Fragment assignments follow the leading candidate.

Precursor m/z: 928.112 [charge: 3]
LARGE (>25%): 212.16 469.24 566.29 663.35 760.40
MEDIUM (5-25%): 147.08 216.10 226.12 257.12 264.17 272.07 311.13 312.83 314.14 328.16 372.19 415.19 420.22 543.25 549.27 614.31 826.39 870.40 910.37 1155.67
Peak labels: 147.08 (y1 +Q), 372.19 (y3 +PQ), 469.24 (y4 +P), 566.29 (y5 +P), 663.35 (y6 +P), 760.40 (y7 +P), 216.10 (b2 +SQ), 415.19 (b4 +QA), 543.25 (b5 +Q), 870.40 (b8 +AQQ), 257.12 (y2-H2O), 549.27 (y5-NH3), 226.12 (int. QP), 314.14 (int. QQG), 328.16 (int. QQA), 420.22 (int. QPPP)
Ranked matches:
#1 SQQAQAQQQAQAQQGQQGQPPPPPQQ: probable
Calculated monoisotopic mass: 2781.3179 Da; Matched intensity: 72%; Cleavages seen: 10 of 25; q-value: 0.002; Source protein: Uncharacterized protein (CHLRE_17g729900v5, A0A2K3CQZ2); Organism: Chlamydomonas reinhardtii; Stretches of unproven order: S1-Q2, Q3-A4, A6-Q8, Q9-Q19, P24-Q25

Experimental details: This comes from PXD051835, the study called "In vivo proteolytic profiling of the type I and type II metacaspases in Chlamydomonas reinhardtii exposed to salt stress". Organism(s): Chlamydomonas reinhardtii. The study maps in vivo protease substrates of the two metacaspases (type I and type II) of the green alga Chlamydomonas reinhardtii under standard conditions and salt stress. Wild type and each metacaspase mutant were differentially labelled at protein N-termini, mixed 1:1, and N-terminal peptides enriched, giving four mixed samples (two mutants by two conditions). The proteins had been digested by trypsin. Instrument used: Q Exactive HF.